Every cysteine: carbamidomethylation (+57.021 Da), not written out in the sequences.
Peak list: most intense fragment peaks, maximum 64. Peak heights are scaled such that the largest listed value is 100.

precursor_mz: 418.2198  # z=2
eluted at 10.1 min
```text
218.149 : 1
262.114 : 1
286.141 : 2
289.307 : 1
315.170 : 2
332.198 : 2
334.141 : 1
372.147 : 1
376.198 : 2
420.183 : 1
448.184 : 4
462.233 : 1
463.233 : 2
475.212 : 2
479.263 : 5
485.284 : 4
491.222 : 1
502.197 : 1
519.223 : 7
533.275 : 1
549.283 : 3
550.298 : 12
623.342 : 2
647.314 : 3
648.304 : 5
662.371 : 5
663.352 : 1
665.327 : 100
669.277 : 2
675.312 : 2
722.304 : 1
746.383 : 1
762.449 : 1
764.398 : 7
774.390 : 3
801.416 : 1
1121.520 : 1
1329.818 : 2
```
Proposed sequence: AVDAFNAK
How sure: 0.99
Share of listed intensity explained: 76%
Backbone bonds with an ion: 6 of 7
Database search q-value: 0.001
Stretches of unproven order: A7-K8
Explained peaks:
y2: 218.149
b3: 286.141
y3-NH3: 315.170
y3: 332.198
internal DAF: 334.141
internal DAFN: 448.184
y4-NH3: 462.233
y4: 479.263
y5-NH3: 533.275
y5: 550.298
y6-H2O: 647.314
y6-NH3: 648.304
y6: 665.327
y7-H2O: 746.383
y7: 764.398

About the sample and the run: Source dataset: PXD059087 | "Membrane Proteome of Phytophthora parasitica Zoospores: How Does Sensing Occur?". The material is from Phytophthora nicotianae. Sample conditions: material: zoospore cell body membrane fraction; time: zoospore stage; medium: V8 liquid medium, then 2% water agar for 7 days, zoospores released in water; extract: membrane-enriched (Mem-PER), SDS-PAGE gel band in-gel tryptic digest. Proteolysis: trypsin. Mass spectrometer used: timsTOF Pro.